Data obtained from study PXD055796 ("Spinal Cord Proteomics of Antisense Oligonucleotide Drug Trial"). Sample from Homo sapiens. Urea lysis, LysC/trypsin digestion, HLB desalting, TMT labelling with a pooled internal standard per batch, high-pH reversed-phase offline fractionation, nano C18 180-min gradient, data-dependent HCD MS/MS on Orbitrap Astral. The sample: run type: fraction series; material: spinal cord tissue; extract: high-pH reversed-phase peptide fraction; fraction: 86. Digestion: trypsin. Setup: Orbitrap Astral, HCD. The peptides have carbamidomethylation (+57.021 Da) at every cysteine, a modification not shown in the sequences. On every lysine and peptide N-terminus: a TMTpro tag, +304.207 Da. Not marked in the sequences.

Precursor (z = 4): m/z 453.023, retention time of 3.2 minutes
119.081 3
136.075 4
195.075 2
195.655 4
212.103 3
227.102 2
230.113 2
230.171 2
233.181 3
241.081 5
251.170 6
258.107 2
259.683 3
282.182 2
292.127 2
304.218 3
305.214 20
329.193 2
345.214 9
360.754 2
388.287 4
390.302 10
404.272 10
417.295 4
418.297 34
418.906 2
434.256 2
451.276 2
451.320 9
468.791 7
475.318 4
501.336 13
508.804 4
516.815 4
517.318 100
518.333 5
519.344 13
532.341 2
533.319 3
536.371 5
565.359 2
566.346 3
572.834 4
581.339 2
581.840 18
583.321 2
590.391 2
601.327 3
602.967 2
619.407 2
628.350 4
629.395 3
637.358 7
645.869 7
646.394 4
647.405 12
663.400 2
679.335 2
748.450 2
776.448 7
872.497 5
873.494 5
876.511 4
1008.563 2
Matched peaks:
m/z 212.103: TQ-H2O internal
m/z 227.102: EP internal
m/z 230.113: TQ internal
m/z 258.107: QE internal
m/z 304.218: y2++
m/z 305.214: cleaved tag
m/z 345.214: y6+++
m/z 360.754: y3++
m/z 390.302: a1+
m/z 404.272: y4++
m/z 418.297: b1+
m/z 451.320: y1+
m/z 468.791: y5++
m/z 501.336: b2-H2O+
m/z 508.804: y6-NH3++
m/z 517.318: y6++
m/z 519.344: b2+
m/z 572.834: y7-H2O++
m/z 581.840: y7++
m/z 583.321: PESIR internal
m/z 590.391: y2-NH3+
m/z 619.407: a3+
m/z 629.395: b3-H2O+
m/z 637.358: y8-NH3++
m/z 645.869: y8++
m/z 647.405: b3+
m/z 748.450: a4+
m/z 776.448: b4+
m/z 873.494: b5+
Likeliest peptide: LTQEPESIRK (99%)
Modifications: only the fixed ones
Formula: C67[13C]14H139N17[15N]4O24
Explained intensity: 74%
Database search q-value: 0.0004
Protein match: Clathrin light chain B (CLTB, P09497)
Position in protein: 96-105
Taxon: Homo sapiens
Precursor neutral mass: 1808.063 Da
Stretches of unproven order: none